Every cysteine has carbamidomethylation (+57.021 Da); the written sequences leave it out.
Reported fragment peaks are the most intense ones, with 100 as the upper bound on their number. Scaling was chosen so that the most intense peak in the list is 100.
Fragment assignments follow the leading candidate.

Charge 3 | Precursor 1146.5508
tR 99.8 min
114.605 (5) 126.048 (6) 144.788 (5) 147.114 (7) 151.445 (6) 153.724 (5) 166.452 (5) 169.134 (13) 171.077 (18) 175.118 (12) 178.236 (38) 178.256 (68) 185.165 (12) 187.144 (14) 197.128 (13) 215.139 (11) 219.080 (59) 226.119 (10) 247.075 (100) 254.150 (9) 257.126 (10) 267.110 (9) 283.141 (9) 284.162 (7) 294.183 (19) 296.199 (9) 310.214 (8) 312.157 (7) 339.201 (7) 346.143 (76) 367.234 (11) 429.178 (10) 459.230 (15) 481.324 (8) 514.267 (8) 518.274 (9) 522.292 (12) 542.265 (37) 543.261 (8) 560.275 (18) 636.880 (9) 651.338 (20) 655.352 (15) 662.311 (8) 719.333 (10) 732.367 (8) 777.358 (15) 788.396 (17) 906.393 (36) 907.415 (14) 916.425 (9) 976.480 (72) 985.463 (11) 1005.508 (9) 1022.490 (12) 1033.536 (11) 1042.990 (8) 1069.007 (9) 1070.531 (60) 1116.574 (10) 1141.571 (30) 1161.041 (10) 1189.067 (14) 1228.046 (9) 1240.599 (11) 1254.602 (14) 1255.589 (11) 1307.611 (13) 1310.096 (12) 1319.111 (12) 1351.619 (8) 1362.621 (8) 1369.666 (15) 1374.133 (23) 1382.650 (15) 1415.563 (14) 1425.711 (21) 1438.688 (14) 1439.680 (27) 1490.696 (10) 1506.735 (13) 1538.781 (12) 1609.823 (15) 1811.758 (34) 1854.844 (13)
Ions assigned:
m/z 147.114: y1
m/z 294.183: y2
m/z 522.292: y4
m/z 651.338: y5
m/z 788.396: y6
m/z 1070.531: y9
m/z 1141.571: y10
m/z 1369.666: y12
m/z 1506.735: y13
m/z 1022.490: y18++
m/z 1189.067: y21++
m/z 1254.602: y22++
m/z 1439.680: y25++
m/z 247.075: b2
m/z 346.143: b3
m/z 459.230: b4
m/z 560.275: b5
m/z 1310.096: y23-NH3++
m/z 1374.133: y24-H2O++
m/z 542.265: b5-H2O
m/z 655.352: b6-H2O
m/z 1490.696: b13-NH3
m/z 219.080: a2
m/z 187.144: internal-LT-CO
m/z 197.128: internal-LT-H2O
m/z 215.139: internal-LT
m/z 226.119: internal-APG
m/z 267.110: internal-HE
m/z 283.141: internal-PGQ
Candidate: DMVLTLEQMGFEIEASHHEVAPGQHEIDFK [possible]; DMVLTLQQMGFEIEASHHEVAPGQHEIDFK selected as M+1 [possible]
Neutral mass: 3436.631 Da

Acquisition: Source organism: Moorella thermoacetica ATCC 39073. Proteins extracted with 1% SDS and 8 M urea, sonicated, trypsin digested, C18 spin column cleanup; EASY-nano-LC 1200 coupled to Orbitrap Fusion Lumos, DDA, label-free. The sample: strain: ATCC 39073. Proteolysis was carried out with trypsin. Acquisition details: instrument Orbitrap Fusion Lumos, fragmentation HCD.